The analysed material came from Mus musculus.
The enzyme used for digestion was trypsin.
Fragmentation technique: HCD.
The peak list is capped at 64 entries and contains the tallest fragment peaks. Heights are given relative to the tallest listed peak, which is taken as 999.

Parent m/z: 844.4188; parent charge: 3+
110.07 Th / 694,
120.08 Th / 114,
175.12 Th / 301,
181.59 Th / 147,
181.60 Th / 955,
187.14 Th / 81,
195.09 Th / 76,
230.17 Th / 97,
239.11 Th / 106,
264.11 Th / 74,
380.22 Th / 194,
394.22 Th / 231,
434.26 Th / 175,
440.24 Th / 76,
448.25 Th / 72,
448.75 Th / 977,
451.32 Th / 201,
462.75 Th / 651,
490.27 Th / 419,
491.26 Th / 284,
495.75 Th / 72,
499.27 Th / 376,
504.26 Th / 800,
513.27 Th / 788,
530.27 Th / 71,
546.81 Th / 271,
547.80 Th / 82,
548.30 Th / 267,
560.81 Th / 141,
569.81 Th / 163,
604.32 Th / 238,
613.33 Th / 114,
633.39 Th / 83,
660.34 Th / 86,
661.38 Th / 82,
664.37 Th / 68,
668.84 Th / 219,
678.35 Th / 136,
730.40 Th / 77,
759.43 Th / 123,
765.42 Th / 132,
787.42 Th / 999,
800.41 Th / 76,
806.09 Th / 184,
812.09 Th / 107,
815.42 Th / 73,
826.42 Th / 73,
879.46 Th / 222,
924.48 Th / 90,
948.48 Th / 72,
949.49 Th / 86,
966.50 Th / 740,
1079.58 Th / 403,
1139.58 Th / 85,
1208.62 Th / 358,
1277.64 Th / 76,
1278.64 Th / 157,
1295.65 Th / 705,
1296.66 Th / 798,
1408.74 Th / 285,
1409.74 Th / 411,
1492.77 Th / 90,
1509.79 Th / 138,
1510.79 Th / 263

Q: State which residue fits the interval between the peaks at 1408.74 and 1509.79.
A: Gap of 101.05 observed, consistent with residue mass 101.05 for threonine (T).

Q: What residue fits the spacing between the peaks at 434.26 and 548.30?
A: For a gap of 114.04, the match is asparagine (N), with residue mass 114.04.

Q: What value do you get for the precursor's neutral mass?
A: First m/z − 1.00728, then × 3: 2530.235 Da.

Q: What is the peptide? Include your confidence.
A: [+304.2071]-ENIS[+79.9663]GHTLSELSNTQTFLR
How sure: almost certain

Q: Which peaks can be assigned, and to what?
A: y1 = 175.12; y5 = 664.37; y6 = 765.42; y7 = 879.46; y7²⁺ = 440.24; y8 = 966.50; y9 = 1079.58; y10 = 1208.62; y11 = 1295.65; y12 = 1408.74; y13 = 1509.79; b1 = 434.26; b2 = 548.30; b3 = 661.38; y8-H2O = 948.48; y11-H2O = 1277.64; y13-NH3 = 1492.77; b4-H3PO4 = 730.40; b5-H3PO4 = 787.42; b6-H3PO4 = 924.48; b6-H3PO4²⁺ = 462.75; b7-H3PO4²⁺ = 513.27; b8-H3PO4²⁺ = 569.81; b9-H3PO4²⁺ = 613.33; a3 = 633.39; internal GH = 195.09; internal HT = 239.11; internal QTFL = 490.27; imm H = 110.07; imm F = 120.08; y8-H2O+i = 949.49; y11+i = 1296.66; y12+i = 1409.74

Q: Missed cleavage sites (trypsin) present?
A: No.